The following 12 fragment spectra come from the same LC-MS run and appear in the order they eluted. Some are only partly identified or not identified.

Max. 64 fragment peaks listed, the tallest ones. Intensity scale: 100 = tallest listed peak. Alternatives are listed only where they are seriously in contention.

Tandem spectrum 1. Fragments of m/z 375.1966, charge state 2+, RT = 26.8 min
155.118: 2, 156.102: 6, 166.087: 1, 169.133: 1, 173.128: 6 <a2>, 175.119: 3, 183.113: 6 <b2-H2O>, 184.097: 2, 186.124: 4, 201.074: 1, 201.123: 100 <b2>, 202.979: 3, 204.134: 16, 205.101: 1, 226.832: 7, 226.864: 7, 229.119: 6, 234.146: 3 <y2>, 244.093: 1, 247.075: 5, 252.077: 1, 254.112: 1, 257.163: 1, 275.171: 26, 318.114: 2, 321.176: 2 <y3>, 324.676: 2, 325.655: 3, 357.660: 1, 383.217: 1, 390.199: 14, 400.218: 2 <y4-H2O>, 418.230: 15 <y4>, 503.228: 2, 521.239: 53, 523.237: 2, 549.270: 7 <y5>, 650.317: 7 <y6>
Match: VTMPSSK
Match confidence: high
Calculated mass: 748.3789 Da | Precursor neutral mass: 748.379 Da | Peptide ends: one end was not made by the enzyme

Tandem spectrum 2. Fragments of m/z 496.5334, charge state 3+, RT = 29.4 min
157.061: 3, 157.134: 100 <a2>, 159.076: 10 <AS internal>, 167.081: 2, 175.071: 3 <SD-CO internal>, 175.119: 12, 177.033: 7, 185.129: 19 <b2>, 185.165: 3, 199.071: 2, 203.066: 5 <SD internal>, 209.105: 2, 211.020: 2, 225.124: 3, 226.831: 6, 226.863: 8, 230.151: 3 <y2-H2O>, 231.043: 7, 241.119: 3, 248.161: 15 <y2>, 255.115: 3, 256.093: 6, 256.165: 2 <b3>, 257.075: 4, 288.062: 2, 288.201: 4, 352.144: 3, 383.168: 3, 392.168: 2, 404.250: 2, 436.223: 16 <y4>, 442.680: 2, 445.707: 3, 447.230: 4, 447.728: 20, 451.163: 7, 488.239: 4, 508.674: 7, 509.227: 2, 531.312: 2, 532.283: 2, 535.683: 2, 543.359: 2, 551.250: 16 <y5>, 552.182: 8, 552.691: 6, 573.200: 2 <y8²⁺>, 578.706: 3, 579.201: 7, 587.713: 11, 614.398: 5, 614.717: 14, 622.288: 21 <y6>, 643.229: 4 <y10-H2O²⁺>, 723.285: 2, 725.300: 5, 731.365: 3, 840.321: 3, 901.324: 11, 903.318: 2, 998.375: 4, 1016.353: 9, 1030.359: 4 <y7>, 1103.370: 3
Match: AIASDC[Glutathione]ADGMTK
Match confidence: medium
Precursor neutral mass: 1486.578 Da

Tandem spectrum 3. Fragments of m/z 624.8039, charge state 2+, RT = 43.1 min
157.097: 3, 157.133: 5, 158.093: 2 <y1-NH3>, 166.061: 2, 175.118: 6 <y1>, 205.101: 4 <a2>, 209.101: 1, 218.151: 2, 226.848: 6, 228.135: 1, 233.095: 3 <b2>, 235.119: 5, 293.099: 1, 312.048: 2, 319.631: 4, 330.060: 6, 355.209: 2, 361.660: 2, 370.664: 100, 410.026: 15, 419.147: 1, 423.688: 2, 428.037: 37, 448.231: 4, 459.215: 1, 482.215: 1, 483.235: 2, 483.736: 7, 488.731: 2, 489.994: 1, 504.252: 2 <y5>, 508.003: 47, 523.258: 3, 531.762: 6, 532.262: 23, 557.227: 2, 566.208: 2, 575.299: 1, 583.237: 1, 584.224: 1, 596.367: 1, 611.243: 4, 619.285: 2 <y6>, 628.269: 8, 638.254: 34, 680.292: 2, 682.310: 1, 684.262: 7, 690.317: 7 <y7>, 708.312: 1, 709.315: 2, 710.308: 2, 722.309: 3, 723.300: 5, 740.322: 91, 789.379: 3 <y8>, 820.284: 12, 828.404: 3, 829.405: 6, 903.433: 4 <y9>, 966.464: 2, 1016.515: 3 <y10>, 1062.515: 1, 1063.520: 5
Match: TMLNVADNSGAR
Match confidence: fairly high
Calculated mass: 1247.5928 Da | Precursor neutral mass: 1247.593 Da | Peptide ends: one end was not made by the enzyme

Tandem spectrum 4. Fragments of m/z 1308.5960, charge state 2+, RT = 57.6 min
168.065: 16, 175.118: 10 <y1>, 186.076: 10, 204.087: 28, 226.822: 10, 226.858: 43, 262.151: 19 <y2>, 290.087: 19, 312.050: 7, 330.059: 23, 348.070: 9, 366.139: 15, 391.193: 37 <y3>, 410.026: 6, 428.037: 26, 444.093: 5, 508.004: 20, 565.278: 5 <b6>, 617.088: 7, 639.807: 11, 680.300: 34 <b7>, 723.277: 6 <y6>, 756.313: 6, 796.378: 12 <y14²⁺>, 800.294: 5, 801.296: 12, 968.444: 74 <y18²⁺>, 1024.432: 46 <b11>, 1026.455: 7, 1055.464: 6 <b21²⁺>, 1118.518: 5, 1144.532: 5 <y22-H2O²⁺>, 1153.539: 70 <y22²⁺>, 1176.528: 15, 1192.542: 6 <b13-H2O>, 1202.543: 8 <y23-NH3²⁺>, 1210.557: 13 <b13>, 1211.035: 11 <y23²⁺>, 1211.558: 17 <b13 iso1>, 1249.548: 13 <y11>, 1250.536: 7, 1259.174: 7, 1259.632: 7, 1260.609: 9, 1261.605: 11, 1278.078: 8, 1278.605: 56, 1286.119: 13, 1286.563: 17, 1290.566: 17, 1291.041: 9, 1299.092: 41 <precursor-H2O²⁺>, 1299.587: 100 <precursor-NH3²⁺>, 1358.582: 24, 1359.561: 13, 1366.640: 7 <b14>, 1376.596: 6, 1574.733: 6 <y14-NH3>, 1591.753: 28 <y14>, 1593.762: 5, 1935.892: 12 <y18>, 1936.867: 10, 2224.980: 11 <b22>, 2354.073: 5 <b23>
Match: HGDAALDAASDSVRPLTTNGC[Carbamidomethyl]DESR as its M+1 isotope
Match confidence: high
Calculated mass: 2614.1678 Da | Precursor neutral mass: 2615.177 Da (M+1 peak)

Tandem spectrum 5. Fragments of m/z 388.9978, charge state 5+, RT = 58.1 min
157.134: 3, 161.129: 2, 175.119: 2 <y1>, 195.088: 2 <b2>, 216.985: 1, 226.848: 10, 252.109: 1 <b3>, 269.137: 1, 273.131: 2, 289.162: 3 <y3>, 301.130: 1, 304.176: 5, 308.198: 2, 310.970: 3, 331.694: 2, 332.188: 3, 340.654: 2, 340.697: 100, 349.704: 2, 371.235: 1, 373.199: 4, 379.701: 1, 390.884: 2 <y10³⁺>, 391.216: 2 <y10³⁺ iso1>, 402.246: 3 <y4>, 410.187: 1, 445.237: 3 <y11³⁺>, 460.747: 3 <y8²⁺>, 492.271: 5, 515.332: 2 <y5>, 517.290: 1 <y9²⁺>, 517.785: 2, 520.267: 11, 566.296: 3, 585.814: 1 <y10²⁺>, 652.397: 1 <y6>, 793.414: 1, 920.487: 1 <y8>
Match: HGGQEVYHIHMHLLGGR
Match confidence: fairly high
Calculated mass: 1939.9588 Da | Precursor neutral mass: 1939.953 Da

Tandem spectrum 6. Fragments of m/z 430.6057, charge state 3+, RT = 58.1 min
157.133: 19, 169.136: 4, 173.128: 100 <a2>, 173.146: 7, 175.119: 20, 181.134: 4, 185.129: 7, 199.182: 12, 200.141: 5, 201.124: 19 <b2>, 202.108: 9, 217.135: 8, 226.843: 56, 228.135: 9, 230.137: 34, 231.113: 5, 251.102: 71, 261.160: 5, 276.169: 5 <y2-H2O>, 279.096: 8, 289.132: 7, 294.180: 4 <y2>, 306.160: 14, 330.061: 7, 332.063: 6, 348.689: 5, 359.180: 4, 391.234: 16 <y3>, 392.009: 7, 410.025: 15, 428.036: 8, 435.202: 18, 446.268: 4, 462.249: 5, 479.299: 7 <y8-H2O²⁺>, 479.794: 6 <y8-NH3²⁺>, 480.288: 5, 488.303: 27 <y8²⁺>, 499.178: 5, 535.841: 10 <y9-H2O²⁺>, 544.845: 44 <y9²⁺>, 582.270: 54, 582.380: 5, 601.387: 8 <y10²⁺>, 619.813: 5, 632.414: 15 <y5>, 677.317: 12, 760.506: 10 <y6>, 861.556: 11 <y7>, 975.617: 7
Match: SLINTKIKPFK as its M+1 isotope
Match confidence: high
Calculated mass: 1287.7915 Da | Precursor neutral mass: 1288.795 Da (M+1 peak)

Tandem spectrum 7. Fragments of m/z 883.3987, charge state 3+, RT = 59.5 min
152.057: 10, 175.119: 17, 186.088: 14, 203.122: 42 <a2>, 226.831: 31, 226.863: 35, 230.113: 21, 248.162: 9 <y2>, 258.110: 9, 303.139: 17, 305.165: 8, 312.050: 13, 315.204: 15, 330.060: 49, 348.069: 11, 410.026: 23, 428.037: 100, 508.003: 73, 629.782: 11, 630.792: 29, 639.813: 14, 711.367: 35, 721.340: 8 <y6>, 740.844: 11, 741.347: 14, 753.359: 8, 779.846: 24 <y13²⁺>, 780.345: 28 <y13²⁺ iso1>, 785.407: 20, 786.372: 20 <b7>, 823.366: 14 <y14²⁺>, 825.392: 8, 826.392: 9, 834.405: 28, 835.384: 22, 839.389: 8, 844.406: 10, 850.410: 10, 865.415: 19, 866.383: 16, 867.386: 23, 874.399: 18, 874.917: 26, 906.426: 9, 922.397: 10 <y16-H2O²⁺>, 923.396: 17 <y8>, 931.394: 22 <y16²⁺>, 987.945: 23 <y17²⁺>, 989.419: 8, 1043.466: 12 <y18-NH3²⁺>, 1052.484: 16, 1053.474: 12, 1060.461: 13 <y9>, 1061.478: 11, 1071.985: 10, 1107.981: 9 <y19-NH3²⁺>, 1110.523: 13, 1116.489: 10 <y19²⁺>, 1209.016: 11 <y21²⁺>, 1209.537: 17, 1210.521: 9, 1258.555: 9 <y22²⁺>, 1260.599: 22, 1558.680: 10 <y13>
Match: MVGQEQLESSPLC[Carbamidomethyl]QHSDNETETK as its M+1 isotope
Match confidence: high
Calculated mass: 2646.1538 Da | Precursor neutral mass: 2647.174 Da (M+1 peak)

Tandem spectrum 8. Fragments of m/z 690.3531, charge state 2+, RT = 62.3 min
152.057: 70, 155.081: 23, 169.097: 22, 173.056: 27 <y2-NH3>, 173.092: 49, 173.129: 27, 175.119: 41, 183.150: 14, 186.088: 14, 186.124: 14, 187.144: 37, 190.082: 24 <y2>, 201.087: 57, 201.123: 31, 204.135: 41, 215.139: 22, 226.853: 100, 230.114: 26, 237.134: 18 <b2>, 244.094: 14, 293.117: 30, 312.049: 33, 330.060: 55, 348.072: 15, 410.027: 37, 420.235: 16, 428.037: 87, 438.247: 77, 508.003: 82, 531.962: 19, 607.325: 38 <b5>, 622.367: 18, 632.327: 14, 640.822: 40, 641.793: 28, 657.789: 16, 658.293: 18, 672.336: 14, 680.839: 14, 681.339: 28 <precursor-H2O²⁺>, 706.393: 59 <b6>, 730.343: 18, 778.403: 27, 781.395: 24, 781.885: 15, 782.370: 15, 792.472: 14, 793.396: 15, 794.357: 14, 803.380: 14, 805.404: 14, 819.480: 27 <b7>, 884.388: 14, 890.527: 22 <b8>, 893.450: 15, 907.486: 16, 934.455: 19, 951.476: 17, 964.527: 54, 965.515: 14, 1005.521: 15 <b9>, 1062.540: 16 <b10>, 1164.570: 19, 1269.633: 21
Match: HVEIQVLADGQGN
Match confidence: medium
Precursor neutral mass: 1378.692 Da

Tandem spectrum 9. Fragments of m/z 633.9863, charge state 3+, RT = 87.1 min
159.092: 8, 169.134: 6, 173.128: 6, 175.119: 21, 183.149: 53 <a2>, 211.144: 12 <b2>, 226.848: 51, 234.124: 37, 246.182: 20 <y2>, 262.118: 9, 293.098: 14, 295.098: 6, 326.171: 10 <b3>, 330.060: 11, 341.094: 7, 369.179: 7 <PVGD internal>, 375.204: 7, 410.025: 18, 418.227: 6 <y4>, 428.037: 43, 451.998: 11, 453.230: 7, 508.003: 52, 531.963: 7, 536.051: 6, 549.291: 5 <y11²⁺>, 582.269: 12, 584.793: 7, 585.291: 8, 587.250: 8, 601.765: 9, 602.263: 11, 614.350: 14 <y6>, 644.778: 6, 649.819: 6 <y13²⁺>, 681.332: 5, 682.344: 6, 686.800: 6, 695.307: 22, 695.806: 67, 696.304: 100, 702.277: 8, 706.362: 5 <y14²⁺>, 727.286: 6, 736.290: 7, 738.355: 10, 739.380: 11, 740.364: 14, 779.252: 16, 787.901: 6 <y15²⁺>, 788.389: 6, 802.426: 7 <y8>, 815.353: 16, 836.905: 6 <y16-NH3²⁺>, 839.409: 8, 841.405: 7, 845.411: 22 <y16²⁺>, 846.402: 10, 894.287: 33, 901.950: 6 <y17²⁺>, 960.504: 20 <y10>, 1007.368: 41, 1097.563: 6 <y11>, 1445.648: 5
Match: PIDYLNSHGTSTPVGDVK
Match confidence: high
Calculated mass: 1898.9374 Da | Precursor neutral mass: 1898.937 Da | Peptide ends: one end was not made by the enzyme

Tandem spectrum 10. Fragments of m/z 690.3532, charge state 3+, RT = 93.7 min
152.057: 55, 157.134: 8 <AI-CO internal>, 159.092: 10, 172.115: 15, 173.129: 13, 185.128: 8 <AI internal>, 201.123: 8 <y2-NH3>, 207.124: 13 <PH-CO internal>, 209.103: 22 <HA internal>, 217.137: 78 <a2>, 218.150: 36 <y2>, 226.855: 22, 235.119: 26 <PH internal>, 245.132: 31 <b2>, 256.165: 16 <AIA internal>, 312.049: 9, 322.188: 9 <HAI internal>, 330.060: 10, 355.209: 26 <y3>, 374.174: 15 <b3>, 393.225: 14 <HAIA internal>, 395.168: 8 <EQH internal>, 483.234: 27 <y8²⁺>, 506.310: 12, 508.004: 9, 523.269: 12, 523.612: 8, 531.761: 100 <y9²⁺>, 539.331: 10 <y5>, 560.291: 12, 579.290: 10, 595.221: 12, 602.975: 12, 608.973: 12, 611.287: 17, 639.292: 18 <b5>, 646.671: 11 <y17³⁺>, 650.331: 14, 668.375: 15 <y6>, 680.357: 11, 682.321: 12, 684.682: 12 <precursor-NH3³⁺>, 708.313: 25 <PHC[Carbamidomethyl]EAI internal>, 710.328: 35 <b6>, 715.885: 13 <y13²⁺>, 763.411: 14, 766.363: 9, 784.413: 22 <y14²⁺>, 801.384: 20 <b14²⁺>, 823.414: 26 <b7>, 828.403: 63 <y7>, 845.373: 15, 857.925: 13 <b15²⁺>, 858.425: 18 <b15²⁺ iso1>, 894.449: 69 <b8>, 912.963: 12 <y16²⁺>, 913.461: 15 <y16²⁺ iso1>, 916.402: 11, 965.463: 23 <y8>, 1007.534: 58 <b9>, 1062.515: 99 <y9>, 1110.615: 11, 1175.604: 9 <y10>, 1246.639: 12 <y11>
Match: MLEQHAIAIPHC[Carbamidomethyl]EAIHAK
Match confidence: high
Calculated mass: 2068.0346 Da | Precursor neutral mass: 2068.038 Da | Peptide ends: one end was not made by the enzyme

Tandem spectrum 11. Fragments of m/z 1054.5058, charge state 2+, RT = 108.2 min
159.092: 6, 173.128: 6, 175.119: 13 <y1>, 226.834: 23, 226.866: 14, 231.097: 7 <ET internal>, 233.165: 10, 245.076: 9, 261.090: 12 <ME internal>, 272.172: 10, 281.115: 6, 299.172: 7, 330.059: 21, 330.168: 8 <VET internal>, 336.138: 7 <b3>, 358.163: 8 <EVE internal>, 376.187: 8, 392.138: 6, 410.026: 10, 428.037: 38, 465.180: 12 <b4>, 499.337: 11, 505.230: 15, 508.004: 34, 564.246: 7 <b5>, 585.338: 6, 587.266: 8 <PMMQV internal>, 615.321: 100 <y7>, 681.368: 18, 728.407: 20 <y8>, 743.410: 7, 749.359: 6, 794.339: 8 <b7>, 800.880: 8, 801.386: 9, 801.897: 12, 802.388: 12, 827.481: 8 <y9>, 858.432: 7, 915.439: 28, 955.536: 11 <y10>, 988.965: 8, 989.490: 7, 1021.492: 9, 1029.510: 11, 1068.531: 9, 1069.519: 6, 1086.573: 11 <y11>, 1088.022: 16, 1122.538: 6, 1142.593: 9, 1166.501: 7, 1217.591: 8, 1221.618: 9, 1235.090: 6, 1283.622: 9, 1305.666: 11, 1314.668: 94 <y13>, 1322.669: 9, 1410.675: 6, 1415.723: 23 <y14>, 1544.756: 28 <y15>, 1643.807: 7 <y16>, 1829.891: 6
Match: GFMEVETPMMQVIPGGASAR
Match confidence: high
Calculated mass: 2106.9901 Da | Precursor neutral mass: 2106.997 Da

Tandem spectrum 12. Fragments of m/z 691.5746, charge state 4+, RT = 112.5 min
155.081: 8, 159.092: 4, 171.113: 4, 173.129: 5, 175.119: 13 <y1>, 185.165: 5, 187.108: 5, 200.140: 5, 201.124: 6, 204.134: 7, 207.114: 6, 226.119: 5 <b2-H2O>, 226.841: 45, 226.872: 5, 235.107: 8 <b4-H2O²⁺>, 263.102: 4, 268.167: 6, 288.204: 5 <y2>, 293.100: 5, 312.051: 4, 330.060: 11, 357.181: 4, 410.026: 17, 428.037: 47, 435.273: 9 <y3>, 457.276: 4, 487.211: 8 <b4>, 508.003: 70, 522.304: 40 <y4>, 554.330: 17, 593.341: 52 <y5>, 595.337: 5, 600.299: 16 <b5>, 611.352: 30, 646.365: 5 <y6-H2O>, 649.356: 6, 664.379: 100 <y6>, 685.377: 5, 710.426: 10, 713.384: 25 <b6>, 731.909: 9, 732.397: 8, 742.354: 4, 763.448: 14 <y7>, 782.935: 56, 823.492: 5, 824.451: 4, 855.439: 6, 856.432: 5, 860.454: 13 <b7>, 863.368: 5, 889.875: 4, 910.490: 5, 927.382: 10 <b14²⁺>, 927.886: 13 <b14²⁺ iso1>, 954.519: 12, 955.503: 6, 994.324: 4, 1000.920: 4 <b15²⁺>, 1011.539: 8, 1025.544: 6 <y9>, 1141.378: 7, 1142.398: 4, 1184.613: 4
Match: DKQDLIFGC[Glutathione]EQGVDFVAASFIR
Match confidence: medium
Precursor neutral mass: 2762.269 Da

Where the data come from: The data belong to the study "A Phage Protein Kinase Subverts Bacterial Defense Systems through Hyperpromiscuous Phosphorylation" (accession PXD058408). Species sampled: Escherichia coli. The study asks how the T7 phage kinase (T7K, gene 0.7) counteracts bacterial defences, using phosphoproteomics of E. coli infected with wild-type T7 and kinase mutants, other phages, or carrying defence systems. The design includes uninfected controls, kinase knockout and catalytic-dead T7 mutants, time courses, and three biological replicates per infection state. Sample conditions: material: cells. Enzyme: trypsin. Fragmentation used: HCD.